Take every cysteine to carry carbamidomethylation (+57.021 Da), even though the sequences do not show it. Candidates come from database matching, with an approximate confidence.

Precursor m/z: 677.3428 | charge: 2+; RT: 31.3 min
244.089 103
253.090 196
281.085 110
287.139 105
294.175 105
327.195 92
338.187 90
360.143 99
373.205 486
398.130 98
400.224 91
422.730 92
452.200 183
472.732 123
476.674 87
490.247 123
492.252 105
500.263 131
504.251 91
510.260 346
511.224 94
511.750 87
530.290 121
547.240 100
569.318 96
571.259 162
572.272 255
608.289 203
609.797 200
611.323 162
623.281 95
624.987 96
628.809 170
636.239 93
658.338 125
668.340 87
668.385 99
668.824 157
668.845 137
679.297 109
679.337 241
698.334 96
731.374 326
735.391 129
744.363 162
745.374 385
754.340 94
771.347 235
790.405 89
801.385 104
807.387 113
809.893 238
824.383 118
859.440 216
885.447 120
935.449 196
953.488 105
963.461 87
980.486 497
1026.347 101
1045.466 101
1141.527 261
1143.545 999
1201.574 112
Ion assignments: y3 +PEK = 373.205 | y4 +H = 510.260 | y6 +QW = 824.383 | y8 +GV = 980.486 | y9 +Y = 1143.545 | y9++ = 572.272 | y10++ +I = 628.809 | b5 = 530.290 | b6 +Q = 658.338 | y4-H2O = 492.252 | y8-NH3 = 963.461 | parent-H2O++ = 668.340 | parent-NH3++ = 668.824 | QWH internal = 452.200 | parent-H2O++ M+1 = 668.845
Sequence: PIYGVQWHPEK (99%)
Chemical formula: C65H92N16O16 | Precursor mass error: -12.3 ppm | Explained intensity: 36% | Backbone bonds with an ion: 7 of 10 | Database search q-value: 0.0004 | Specificity: one end was not made by the enzyme

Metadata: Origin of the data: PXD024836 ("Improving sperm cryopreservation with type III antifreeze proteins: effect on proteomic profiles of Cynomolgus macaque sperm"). Experimental condition: organism: Macaca fascicularis; material: sperm. Digested with trypsin. Spectra were acquired on timsTOF Pro.